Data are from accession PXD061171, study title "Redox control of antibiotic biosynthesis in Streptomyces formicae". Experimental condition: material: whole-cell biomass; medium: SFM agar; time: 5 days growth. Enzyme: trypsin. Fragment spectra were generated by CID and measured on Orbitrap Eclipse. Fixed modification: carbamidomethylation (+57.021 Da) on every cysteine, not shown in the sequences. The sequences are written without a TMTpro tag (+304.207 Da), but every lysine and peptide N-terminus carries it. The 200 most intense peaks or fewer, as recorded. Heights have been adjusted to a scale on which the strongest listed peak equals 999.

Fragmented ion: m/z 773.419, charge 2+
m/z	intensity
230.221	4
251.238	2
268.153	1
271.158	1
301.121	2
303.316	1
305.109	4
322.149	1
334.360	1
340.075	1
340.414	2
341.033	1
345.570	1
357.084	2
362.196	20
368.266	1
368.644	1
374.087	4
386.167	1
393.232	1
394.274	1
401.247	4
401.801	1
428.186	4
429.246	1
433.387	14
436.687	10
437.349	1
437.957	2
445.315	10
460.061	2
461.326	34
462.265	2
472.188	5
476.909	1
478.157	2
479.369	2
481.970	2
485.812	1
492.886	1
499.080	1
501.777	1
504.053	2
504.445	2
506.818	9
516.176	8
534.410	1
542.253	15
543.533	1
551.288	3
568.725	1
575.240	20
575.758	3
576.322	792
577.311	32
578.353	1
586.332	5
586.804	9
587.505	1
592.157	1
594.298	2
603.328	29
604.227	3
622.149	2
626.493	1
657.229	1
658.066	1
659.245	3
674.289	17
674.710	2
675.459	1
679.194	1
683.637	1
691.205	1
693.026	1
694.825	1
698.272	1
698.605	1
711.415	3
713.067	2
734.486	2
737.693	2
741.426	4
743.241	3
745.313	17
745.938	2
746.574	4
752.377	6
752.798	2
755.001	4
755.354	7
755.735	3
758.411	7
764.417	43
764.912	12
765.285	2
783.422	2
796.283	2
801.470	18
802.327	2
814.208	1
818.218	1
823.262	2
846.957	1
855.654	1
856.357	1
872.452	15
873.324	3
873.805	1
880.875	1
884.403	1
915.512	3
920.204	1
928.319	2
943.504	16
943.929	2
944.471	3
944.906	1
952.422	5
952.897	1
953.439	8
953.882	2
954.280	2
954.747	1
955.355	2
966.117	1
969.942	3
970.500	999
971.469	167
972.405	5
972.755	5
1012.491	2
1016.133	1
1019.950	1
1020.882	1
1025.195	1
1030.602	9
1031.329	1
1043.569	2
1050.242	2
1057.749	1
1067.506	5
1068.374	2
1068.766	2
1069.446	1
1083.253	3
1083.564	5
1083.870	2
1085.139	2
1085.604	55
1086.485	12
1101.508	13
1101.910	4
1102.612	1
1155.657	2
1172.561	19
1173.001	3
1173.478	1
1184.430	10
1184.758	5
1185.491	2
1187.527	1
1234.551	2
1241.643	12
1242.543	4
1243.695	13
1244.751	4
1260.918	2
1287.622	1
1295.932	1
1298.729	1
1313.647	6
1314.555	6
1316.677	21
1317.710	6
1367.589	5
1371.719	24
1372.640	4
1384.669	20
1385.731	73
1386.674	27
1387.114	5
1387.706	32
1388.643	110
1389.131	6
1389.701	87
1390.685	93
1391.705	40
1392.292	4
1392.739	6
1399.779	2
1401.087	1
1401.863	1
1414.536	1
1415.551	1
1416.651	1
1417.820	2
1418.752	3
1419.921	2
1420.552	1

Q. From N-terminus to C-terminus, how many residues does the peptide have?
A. Length: 13 residues.

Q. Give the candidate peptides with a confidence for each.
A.
1. GVDPQAASAAAQR, very strong, 99%

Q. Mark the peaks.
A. 576.32 b3, 603.33 y6, 764.42 prec-18(2+), 764.91 prec-18(2+)+i, 783.42 b5-18, 801.47 b5, 872.45 b6, 915.51 a7, 943.50 b7, 953.44 y10-17, 970.50 y10, 1067.51 y11-18, 1083.56 b9-18, 1243.70 b11, 1371.72 b12